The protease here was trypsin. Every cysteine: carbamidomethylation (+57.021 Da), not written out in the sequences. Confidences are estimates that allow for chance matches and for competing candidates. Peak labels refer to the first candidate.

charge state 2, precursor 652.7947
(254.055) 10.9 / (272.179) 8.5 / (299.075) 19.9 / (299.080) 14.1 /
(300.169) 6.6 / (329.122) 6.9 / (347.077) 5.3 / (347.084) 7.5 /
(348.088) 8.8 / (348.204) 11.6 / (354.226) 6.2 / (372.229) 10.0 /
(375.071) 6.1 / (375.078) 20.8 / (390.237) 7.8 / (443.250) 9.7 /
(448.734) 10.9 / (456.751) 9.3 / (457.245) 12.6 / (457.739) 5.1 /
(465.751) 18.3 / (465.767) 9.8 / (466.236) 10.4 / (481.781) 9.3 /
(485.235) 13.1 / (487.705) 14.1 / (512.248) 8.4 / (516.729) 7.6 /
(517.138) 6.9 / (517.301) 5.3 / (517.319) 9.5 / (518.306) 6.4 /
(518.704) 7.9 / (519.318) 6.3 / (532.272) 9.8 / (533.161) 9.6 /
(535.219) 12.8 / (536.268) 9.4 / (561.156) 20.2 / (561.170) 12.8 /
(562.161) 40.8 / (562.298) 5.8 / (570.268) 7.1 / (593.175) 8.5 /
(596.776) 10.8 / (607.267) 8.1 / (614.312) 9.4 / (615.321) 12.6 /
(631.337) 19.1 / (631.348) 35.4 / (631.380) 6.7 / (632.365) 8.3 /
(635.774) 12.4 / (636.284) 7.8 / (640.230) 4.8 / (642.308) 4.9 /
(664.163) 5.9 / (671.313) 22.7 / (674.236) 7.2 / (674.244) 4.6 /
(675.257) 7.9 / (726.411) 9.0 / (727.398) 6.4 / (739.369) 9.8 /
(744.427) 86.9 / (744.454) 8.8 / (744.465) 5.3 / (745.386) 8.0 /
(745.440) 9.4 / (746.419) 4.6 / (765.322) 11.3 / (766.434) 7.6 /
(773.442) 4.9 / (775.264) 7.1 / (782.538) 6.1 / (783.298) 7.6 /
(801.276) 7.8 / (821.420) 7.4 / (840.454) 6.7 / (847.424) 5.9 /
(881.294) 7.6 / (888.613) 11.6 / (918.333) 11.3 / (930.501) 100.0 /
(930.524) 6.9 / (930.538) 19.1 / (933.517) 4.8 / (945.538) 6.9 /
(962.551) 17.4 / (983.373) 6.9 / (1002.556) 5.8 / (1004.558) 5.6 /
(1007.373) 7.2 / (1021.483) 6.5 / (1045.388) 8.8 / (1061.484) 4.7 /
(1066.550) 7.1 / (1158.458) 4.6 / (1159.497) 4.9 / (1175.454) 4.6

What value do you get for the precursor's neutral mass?
1303.575 Da, i.e. (m/z − 1.00728) × 2.

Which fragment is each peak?
y4 at 517.30, y5 +N at 631.34, y6 +I at 744.43, y7 +W at 930.50, y7(2+) at 465.75, b2 +Y[Phospho]M at 375.08, b3 +W at 561.16, b4 +I at 674.24, b7 +NQE at 1045.39, b8 +L at 1158.46, y5-NH3 at 614.31, y6-H2O at 726.41, y6-NH3 at 727.40, y7-H2O(2+) at 456.75, y7-NH3(2+) at 457.25, a2 at 347.08, a3 at 533.16, internal-INQE at 485.24

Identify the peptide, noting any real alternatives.
- Y[Phospho]MWINQELK: almost certain, 99%

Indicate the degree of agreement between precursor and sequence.
theoretical_mz=652.7909; error=+5.8 ppm.

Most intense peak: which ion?
Peak at m/z 930.501, assigned y7: the last 7 residues (WINQELK), charge 1+.